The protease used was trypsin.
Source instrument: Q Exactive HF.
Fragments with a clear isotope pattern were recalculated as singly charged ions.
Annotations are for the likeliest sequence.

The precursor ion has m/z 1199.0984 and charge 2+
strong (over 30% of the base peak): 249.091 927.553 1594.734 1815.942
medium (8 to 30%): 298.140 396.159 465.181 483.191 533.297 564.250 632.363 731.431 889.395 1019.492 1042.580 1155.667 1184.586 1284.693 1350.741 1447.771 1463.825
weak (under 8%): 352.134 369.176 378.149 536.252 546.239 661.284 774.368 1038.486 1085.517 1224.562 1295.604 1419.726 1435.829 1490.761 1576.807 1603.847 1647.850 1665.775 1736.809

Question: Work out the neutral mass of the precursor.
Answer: Result 2396.182 Da; calc: (m/z − 1.00728) × 2.

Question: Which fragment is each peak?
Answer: y5 533.297, y6 632.363, y7 731.431, y9 927.553, y10 1042.580, y11 1155.667, y13 1447.771, y14 1576.807, y15 1647.850, y17 1815.942, b2 249.091, b3 396.159, b4 483.191, b3-H2O 378.149, b4-H2O 465.181, b5-H2O 564.250, int PAAE 369.176, int PAAEYE 661.284

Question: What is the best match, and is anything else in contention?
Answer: M[Oxidation]TFSVPAAEYELDPVVVSALDK - very strong, 99%

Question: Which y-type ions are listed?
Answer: y5, y6, y7, y9, y10, y11, y13, y14, y15 and y17.

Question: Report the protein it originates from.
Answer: Citrate synthase (gltA2, A0ABY3Z882), residues 205 to 226.

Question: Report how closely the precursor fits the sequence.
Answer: The calculated m/z is 1199.0983, so the error is 0.0 ppm.

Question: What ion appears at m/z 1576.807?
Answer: Identity of m/z 1576.807: y14 - the last 14 residues (EYELDPVVVSALDK), charge 1+.